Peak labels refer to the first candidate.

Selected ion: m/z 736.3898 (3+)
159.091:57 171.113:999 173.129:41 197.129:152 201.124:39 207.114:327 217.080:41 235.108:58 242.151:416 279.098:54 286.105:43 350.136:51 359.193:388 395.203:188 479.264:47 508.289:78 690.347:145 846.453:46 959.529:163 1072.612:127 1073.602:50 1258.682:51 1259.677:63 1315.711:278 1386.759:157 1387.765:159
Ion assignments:
359.193 → y(3)
690.347 → y(6)
846.453 → y(7)
959.529 → y(8)
1072.612 → y(9)
1258.682 → y(10)
1315.711 → y(11)
1386.759 → y(12)
171.113 → b(2)
242.151 → b(3)
173.129 → int(SL-CO)
201.124 → int(SL)
207.114 → int(AY-CO)
217.080 → int(DT)
235.108 → int(AY)
279.098 → int(YD)
350.136 → int(AYD)
159.091 → immonium W
1259.677 → y(10) iso1
1387.765 → y(12) iso1
Sequence: GLAYDTSLAGWLLRPSFPDK (0.99)
Chemical formula: C103H155N25O29 | Theoretical neutral mass: 2206.1423 Da | Error: +2.4 ppm | Share of listed intensity explained: 87% | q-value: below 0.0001 | Order not fixed by the main ion series: G1-L2, Y4-L8, P15-F17, P18-K20

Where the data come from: Sampled organism(s): Microbacterium sp. Sample details: strain: HG3. The peptides come from proteins digested with trypsin. Measurements were performed with Q Exactive HF as the instrument.